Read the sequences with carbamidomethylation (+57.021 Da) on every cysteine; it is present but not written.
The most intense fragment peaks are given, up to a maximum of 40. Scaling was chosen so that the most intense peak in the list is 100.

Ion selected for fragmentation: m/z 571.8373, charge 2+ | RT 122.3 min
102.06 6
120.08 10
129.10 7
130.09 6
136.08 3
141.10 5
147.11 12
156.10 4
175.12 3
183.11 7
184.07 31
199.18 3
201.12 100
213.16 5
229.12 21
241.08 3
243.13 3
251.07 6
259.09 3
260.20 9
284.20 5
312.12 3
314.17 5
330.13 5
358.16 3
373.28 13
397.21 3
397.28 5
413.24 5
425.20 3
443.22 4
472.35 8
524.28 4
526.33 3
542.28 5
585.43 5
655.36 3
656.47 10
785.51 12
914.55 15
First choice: DLEEALVLIK
Confidence in the match: 99%
Modifications: none
Elemental formula: C52H91N11O17
Calculated mass: 1141.6594 Da
Error: +0.5 ppm
Backbone bonds with an ion: 8 of 9
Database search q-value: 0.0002
Stretches of unproven order: D1-L2
Explained peaks: y1 = 147.11; y2 = 260.20; y3 = 373.28; y4 = 472.35; y5 = 585.43; y6 = 656.47; y7 = 785.51; y8 = 914.55; b2 = 229.12; b3 = 358.16; y1-H2O = 129.10; y1-NH3 = 130.09; a2 = 201.12; int(LV) = 213.16; int(EE-H2O) = 241.08; int(LE) = 243.13; int(EE) = 259.09; int(ALV) = 284.20; int(EEA-H2O) = 312.12; int(EAL) = 314.17; int(EEA) = 330.13; int(ALVL) = 397.28; int(EALV) = 413.24; int(LEEA) = 443.22; Imm-E = 102.06

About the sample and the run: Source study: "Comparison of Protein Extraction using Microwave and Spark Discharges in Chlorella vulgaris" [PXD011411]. Species sampled: Chlorella vulgaris. Protease used: trypsin. Acquired on Q Exactive with HCD.